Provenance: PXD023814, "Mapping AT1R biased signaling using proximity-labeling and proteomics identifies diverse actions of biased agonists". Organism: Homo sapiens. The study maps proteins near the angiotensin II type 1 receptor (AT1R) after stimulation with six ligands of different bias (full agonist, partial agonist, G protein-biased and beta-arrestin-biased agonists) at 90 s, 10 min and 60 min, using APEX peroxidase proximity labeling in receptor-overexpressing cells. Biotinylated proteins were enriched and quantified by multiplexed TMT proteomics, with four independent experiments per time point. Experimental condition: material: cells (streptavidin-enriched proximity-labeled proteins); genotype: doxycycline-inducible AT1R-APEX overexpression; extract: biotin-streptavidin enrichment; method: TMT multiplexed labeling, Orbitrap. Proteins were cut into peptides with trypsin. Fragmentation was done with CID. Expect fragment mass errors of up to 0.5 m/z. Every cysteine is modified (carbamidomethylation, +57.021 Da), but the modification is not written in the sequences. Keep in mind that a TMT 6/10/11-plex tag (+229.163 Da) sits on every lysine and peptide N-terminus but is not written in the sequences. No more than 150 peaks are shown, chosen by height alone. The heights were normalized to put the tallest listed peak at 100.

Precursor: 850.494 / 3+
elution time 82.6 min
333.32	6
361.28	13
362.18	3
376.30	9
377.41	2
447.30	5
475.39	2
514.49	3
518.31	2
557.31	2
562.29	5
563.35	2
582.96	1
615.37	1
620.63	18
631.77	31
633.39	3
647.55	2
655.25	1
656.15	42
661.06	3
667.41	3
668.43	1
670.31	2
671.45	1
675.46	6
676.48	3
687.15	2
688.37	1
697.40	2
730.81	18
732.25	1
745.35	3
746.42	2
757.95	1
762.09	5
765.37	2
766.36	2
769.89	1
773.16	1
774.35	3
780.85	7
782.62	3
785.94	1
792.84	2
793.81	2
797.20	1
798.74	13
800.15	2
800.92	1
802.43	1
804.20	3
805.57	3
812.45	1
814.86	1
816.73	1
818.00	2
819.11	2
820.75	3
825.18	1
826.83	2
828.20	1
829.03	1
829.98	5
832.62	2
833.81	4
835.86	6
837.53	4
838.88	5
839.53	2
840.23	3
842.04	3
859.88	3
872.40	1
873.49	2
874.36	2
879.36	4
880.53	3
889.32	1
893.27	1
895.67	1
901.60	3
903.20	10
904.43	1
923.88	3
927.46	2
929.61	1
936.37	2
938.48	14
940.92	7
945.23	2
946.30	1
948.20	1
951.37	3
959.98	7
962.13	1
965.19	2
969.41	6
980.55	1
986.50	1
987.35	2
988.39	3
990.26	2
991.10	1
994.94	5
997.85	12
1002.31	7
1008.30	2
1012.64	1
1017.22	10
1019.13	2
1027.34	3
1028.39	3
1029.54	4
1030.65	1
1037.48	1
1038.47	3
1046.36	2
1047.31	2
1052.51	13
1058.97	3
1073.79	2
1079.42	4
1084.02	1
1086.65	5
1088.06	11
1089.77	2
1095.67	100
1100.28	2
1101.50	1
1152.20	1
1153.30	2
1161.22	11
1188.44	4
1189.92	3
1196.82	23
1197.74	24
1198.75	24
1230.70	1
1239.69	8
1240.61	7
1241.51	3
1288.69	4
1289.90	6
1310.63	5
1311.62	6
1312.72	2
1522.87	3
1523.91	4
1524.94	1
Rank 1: unidentified
Measured neutral mass: 2548.460 Da